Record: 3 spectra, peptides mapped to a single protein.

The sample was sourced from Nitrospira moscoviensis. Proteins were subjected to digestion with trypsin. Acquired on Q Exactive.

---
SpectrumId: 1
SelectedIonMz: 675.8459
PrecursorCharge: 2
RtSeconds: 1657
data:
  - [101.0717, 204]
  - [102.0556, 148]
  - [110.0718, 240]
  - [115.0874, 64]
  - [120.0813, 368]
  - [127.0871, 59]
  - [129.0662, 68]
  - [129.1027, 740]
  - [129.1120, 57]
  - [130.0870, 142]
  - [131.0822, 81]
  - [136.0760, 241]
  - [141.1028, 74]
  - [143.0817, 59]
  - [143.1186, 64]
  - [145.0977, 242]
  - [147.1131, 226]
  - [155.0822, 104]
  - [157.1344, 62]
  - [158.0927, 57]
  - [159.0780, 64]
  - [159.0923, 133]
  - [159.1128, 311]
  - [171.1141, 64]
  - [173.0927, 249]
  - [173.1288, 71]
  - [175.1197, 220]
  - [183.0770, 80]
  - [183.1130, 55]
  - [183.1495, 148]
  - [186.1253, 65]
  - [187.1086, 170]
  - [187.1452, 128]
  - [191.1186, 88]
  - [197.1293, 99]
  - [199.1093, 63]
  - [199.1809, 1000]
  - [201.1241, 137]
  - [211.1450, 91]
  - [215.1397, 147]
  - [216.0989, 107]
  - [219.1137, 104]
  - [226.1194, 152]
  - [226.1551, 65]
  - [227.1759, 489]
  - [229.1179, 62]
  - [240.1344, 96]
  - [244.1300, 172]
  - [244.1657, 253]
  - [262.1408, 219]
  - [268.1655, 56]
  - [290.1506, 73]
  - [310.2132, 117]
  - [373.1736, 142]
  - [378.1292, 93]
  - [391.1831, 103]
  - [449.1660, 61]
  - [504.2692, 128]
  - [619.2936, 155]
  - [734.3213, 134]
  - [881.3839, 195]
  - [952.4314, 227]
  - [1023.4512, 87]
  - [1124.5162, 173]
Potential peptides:
#1 ILTAAFDDLEDK, 0.99
Matched peaks: 147.1131 [y1], 262.1408 [y2], 391.1831 [y3], 504.2692 [y4], 619.2936 [y5], 734.3213 [y6], 881.3839 [y7], 952.4314 [y8], 1023.4512 [y9], 1124.5162 [y10], 227.1759 [b2], 129.1027 [y1-H2O], 130.0870 [y1-NH3], 244.1300 [y2-H2O], 373.1736 [y3-H2O], 310.2132 [b3-H2O], 199.1809 [a2], 115.0874 [AA-CO internal], 143.0817 [AA internal], 145.0977 [TA-CO internal], 155.0822 [TA-H2O internal], 173.0927 [TA internal], 187.1452 [LT-CO internal], 191.1186 [AF-CO internal], 197.1293 [LT-H2O internal], 201.1241 [DL-CO internal], 215.1397 [LT internal], 219.1137 [AF internal], 229.1179 [DL internal], 290.1506 [AAF internal], 378.1292 [FDD internal], 449.1660 [AFDD internal], 102.0556 [imm E], 120.0813 [imm F]

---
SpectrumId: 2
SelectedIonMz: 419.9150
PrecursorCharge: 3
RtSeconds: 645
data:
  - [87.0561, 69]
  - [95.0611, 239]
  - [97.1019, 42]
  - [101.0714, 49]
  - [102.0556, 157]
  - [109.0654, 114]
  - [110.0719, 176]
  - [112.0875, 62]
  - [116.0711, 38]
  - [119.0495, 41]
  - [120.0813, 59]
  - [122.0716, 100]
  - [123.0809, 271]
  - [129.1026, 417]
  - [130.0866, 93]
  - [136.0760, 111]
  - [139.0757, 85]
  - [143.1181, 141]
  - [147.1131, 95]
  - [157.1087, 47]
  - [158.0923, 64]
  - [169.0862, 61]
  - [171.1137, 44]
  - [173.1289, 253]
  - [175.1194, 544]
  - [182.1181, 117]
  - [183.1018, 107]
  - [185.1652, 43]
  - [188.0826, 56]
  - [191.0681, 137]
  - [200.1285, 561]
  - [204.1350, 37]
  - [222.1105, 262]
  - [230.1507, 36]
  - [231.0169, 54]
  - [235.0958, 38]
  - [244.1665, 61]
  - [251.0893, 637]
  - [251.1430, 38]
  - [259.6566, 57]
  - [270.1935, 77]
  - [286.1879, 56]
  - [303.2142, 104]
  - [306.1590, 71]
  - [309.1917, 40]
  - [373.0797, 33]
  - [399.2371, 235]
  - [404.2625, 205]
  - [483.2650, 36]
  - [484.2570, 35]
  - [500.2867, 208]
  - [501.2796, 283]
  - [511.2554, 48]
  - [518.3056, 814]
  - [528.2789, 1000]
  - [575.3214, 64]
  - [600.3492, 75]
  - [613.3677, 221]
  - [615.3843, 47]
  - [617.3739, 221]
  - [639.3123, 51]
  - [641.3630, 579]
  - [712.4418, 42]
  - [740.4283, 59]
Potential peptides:
#1 RLEELVNTKR, 0.99
Matched peaks: 175.1194 [y1], 303.2142 [y2], 404.2625 [y3], 518.3056 [y4], 259.6566 [y4^2], 617.3739 [y5], 309.1917 [y5^2], 270.1935 [b2], 399.2371 [b3], 528.2789 [b4], 641.3630 [b5], 740.4283 [b6], 157.1087 [y1-H2O], 158.0923 [y1-NH3], 286.1879 [y2-NH3], 501.2796 [y4-NH3], 251.1430 [y4-NH3^2], 600.3492 [y5-NH3], 712.4418 [y6-H2O], 511.2554 [b4-NH3], 500.2867 [a4], 613.3677 [a5], 230.1507 [TK internal], 87.0561 [imm N], 102.0556 [imm E], 112.0875 [imm R-NH3]

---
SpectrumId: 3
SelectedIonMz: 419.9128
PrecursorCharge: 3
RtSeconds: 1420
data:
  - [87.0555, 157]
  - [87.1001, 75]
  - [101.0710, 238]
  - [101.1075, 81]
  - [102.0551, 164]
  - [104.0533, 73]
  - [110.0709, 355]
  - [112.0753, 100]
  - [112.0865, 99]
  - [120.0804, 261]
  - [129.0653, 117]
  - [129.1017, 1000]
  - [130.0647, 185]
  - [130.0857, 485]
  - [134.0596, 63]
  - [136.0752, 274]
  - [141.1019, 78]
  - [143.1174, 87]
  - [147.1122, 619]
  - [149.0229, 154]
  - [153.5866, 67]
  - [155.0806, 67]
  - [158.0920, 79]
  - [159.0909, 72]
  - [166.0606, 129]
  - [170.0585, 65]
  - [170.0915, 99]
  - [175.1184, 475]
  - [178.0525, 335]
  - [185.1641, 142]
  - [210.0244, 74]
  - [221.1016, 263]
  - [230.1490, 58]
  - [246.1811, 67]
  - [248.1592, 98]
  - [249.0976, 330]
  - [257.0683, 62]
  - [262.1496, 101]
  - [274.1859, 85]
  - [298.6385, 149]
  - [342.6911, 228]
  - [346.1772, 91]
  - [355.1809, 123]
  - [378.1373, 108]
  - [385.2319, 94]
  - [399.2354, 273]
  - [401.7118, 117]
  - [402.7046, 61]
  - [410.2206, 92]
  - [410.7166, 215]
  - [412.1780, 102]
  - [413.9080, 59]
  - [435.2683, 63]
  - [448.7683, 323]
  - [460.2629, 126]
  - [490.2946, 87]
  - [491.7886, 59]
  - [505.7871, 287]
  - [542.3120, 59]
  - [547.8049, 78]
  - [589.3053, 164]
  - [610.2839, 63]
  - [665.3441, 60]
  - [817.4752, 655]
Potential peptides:
#1 RRLEELVNTK, 0.98
Matched peaks: 147.1122 [y1], 248.1592 [y2], 342.6911 [b5^2], 399.2354 [b6^2], 448.7683 [b7^2], 505.7871 [b8^2], 129.1017 [y1-H2O], 130.0857 [y1-NH3], 230.1490 [y2-H2O], 542.3120 [y9-H2O^2], 547.8049 [b9-NH3^2], 413.9080 [prec-H2O^3], 87.0555 [imm N], 101.1075 [imm K], 102.0551 [imm E], 112.0865 [imm R-NH3]

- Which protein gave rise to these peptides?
  CHASE3 domain-containing protein (NITMOv2_4532, A0A0K2GJ01).

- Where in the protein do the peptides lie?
  RRLEELVNTK (115-124), RLEELVNTKR (116-125), ILTAAFDDLEDK (154-165).

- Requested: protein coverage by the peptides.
  Out of 213 residues, 23; that is 11%.